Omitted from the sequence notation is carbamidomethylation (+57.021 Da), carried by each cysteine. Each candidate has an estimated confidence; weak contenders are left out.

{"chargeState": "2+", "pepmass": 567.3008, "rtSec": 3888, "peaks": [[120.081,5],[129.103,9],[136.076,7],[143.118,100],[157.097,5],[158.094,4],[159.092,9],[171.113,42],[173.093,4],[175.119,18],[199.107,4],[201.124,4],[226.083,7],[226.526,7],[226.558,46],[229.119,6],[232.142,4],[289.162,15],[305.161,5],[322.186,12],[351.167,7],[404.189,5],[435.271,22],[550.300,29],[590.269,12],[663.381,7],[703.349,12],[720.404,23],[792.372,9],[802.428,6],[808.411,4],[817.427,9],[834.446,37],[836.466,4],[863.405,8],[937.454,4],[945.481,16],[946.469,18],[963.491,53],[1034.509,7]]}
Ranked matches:
- AVENGLDIFR (0.99)
Molecular formula: C50H80N14O16 | Calculated monoisotopic mass: 1132.5877 Da | Precursor mass error: -0.6 ppm | Bonds covered: 8 of 9 | Measured neutral mass: 1132.587 Da | Residues the ladder does not order: A1-V2
Matched peaks: 120.081 is imm. F, 143.118 is a2, 158.094 is y1-NH3, 171.113 is b2, 175.119 is y1, 201.124 is internal VE-CO, 229.119 is internal VE, 305.161 is y2-NH3, 322.186 is y2, 435.271 is y3, 550.300 is y4, 663.381 is y5, 720.404 is y6, 817.427 is y7-NH3, 834.446 is y7, 945.481 is y8-H2O, 946.469 is y8-NH3, 963.491 is y8

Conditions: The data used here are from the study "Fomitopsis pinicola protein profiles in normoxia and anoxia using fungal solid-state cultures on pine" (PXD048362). The analysed material came from Fomitopsis pinicola. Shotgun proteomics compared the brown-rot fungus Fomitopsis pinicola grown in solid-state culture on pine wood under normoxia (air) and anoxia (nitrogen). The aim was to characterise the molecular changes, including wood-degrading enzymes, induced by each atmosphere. Proteolytic enzyme: trypsin. Measurements were performed with Orbitrap Exploris 480 as the instrument.